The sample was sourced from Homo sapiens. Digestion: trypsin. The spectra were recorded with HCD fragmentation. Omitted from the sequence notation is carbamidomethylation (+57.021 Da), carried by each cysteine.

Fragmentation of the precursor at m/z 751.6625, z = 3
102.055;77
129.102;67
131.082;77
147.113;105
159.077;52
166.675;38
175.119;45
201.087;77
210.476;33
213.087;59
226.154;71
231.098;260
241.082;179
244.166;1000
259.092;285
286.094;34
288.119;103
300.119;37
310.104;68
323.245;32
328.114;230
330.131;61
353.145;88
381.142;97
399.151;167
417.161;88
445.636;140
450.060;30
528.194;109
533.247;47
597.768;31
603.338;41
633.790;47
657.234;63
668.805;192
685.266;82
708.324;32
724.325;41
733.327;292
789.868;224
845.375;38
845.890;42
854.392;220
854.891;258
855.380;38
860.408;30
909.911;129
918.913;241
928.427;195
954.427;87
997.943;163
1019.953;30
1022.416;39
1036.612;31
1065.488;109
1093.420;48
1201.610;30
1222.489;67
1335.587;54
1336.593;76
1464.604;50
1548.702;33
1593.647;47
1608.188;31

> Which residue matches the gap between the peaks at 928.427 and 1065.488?
Between the peaks lies a gap of 137.061, matching histidine (H), for which the residue mass is 137.059.

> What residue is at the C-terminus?
Lysine (K).

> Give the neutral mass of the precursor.
2251.966 Da, calculated as (m/z − 1.00728) × 3.

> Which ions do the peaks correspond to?
102.055 = a1, 129.102 = y1-H2O, 131.082 = int. SA-CO, 147.113 = y1, 159.077 = int. SA, 201.087 = int. AE, 213.087 = int. PD, 226.154 = y2-H2O, 231.098 = a2, 241.082 = b2-H2O, 244.166 = y2, 259.092 = b2, 288.119 = int. ESA, 328.114 = b3-H2O, 330.131 = int. AEE, 399.151 = b4-H2O, 417.161 = b4, 528.194 = b5-H2O, 533.247 = y9²⁺, 597.768 = y10²⁺, 657.234 = b6-H2O, 668.805 = y12²⁺, 685.266 = int. PDEVED, 724.325 = y13-H2O²⁺, 733.327 = y13²⁺, 789.868 = y14²⁺, 854.392 = y15²⁺, 854.891 = y15²⁺ M+1, 909.911 = y16-H2O²⁺, 918.913 = y16²⁺, 928.427 = y8, 954.427 = y17²⁺, 997.943 = y18²⁺, 1065.488 = y9, 1336.593 = y12

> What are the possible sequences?
* EESAEELQ[Deamidated]AAEHPDEVEDPK	0.99

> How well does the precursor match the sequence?
The calculated m/z is 751.6608, so the error is +2.3 ppm.

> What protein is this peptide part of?
Small acidic protein (SMAP, O00193), residues 145 to 164.

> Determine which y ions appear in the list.
y1, y2, y8, y9, y10, y12, y13, y14, y15, y16, y17 and y18.

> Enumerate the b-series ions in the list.
b2 and b4.